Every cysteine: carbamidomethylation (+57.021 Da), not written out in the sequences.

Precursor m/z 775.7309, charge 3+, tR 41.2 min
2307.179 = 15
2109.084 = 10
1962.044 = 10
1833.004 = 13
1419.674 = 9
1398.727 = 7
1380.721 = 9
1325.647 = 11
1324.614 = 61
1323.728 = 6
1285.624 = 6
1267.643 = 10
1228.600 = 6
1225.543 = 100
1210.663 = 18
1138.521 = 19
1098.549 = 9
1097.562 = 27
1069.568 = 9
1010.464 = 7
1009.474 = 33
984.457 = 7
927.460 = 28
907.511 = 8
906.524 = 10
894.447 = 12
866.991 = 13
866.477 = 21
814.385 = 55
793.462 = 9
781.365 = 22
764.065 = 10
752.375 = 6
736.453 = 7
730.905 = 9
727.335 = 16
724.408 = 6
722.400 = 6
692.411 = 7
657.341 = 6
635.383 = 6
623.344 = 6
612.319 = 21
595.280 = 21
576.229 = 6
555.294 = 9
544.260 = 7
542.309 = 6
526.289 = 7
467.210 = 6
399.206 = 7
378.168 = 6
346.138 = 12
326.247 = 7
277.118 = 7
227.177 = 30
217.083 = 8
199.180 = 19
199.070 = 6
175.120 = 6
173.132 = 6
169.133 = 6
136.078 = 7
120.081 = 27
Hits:
1. ESFETGTLHLIGLLSDGGVHSR [firm, 99%]
Molecular formula: C101H161N29O34; Calculated mass: 2324.1761 Da; Share of listed intensity explained: 41%; Bonds covered: 16 of 21; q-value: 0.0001
Annotated peaks:
814.39 → y8
927.46 → y9
1097.56 → y11
120.08 → imm. F
612.32 → y6
866.48 → y17^2
1210.66 → y12
727.34 → y7
1833.00 → y18
346.14 → b3-18
1267.64 → b12-18
1962.04 → y19
2109.08 → y20
1380.72 → b13-18
555.29 → y5
730.91 → y14^2
217.08 → b2
984.46 → b9-18
277.12 → internal FE
399.21 → y3
1398.73 → b13
1323.73 → y13
1228.60 → b11
1285.62 → b12
175.12 → y1
199.07 → b2-18
576.23 → b5-18
722.40 → y14-17^2

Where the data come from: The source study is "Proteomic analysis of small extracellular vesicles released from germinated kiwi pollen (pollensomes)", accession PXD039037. Sample: Actinidia chinensis. Experimental condition: material: extracellular vesicles from pollen; treatment: germinated pollen; medium: germination medium (10% sucrose, boric acid, calcium nitrate). Protein digestion was performed with trypsin. Note that the instrument was TripleTOF 6600.